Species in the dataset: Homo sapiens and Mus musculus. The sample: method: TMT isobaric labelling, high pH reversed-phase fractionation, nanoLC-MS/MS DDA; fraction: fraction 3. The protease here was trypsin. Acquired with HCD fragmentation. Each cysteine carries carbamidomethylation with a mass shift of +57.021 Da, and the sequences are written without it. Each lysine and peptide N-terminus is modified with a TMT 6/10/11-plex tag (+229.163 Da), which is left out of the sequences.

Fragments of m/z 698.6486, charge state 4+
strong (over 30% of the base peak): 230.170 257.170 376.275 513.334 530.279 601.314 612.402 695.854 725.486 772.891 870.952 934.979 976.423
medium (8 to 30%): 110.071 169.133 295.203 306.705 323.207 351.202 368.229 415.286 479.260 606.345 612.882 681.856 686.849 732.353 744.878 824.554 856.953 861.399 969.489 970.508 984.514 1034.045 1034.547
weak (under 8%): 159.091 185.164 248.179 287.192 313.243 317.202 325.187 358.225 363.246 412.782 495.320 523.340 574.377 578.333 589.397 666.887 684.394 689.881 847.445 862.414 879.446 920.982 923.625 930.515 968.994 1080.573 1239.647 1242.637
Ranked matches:
1) GAGDAMEN[Deamidated]GKPGPVQVVLVHK (confident)
Modified residues: deamidation on N8 | Elemental formula: C115[13C]12H210N29[15N]3O35S | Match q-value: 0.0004 | Source protein: Atlastin-3 (Atl3, Q91YH5) | Position in protein: 14-34 | Observed mass: 2790.565 Da
Ion assignments: y1+ at 376.275, y2+ at 513.334, y2++ at 257.170, y3+ at 612.402, y3++ at 306.705, y4+ at 725.486, y4++ at 363.246, y5+ at 824.554, y5++ at 412.782, y6+ at 923.625, b1+ at 287.192, b2+ at 358.225, b4+ at 530.279, b5+ at 601.314, b6+ at 732.353, b7+ at 861.399, b8+ at 976.423, b10++ at 695.854, b12++ at 772.891, b14++ at 870.952, b15++ at 934.979, b16++ at 984.514, b17++ at 1034.045, y2-H2O+ at 495.320, b10-H2O++ at 686.849, internal PVQ at 325.187, internal PGPV at 351.202, internal GK at 415.286, internal PGPVQ at 479.260, imm. H at 110.071, whole tag at 230.170, b17++ iso1 at 1034.547